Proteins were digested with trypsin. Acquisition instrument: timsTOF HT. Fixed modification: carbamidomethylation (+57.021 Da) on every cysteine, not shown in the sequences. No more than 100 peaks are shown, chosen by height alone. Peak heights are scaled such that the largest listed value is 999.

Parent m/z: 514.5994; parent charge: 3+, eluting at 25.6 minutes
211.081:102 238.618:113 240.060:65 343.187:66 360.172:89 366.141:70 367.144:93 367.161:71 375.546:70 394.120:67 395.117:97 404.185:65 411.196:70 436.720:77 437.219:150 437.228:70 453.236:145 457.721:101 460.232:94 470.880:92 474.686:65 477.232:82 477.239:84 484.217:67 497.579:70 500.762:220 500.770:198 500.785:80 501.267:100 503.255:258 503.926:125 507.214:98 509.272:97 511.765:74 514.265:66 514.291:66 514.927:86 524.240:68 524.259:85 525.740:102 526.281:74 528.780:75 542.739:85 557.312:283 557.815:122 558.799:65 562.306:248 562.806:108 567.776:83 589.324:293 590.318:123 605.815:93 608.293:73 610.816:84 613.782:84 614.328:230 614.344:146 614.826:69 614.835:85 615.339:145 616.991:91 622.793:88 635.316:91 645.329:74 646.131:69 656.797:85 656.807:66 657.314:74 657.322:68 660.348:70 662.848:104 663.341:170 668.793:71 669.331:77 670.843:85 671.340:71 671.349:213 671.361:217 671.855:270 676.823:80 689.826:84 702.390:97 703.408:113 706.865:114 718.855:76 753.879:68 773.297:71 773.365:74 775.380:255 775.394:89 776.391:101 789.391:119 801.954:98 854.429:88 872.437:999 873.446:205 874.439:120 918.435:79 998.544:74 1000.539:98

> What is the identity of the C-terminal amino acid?
K, lysine.

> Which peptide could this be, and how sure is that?
EANNLKPGELEEAK
Certainty: 99%

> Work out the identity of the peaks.
y4++ at 238.618, y8++ at 436.720, b9++ at 477.239, y9++ at 500.770, y9++ 13C at 501.267, b5-H2O at 524.240, y10++ at 557.312, y10++ 13C at 557.815, y5 at 589.324, y11-NH3++ at 605.815, y11++ at 614.328, y11++ 13C at 614.826, y11++ 13C at 614.835, y12-NH3++ at 662.848, y12++ at 671.349, y12++ 13C at 671.855, b13-NH3++ at 689.826, y13++ at 706.865, y7 at 775.380, y8-H2O at 854.429, y8 at 872.437, y8 13C at 873.446, y9 at 1000.539

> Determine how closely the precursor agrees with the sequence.
Referenced to the computed m/z of 514.5984, the error is +2.0 ppm.